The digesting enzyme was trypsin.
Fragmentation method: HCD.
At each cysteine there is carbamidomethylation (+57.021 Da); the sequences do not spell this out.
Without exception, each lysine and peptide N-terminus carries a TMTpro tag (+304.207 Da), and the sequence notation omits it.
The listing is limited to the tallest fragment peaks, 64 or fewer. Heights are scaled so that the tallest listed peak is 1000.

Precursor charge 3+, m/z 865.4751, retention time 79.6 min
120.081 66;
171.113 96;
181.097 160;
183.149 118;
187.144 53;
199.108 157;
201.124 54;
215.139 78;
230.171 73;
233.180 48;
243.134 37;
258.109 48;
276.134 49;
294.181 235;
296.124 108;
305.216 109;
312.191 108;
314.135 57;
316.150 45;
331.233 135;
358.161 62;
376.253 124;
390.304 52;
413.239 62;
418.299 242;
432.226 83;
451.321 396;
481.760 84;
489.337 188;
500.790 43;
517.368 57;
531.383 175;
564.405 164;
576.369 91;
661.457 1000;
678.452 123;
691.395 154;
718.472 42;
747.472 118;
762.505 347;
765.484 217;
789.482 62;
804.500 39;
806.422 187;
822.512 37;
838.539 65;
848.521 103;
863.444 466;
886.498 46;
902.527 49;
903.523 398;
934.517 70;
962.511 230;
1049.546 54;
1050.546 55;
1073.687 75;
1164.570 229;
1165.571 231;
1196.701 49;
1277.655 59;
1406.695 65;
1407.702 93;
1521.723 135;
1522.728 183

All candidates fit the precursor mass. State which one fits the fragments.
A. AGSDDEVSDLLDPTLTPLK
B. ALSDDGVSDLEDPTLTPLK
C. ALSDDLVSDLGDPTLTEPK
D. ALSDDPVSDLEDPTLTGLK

Which one? B, ALSDDGVSDLEDPTLTPLK.

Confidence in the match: 0.99
Assignments: 171.113 int. PT-CO, 181.097 int. PT-H2O, 187.144 int. TL-CO, 199.108 int. PT, 201.124 int. LS, 215.139 int. TL, 243.134 int. LE, 294.181 int. PTL-H2O, 296.124 int. DPT-H2O, 305.216 whole tag, 312.191 int. PTL, 314.135 int. DPT, 316.150 int. LSD, 331.233 y3 2+, 358.161 int. DLE, 376.253 b1, 413.239 int. PTLT, 451.321 y1, 489.337 b2, 564.405 y2, 576.369 b3, 661.457 y3, 691.395 b4, 762.505 y4, 806.422 b5, 863.444 b6, 934.517 a7, 962.511 b7, 1049.546 b8, 1050.546 b8 isotope, 1073.687 y7, 1164.570 b9, 1165.571 b9 isotope, 1277.655 b10, 1406.695 b11, 1407.702 b11 isotope, 1521.723 b12, 1522.728 b12 isotope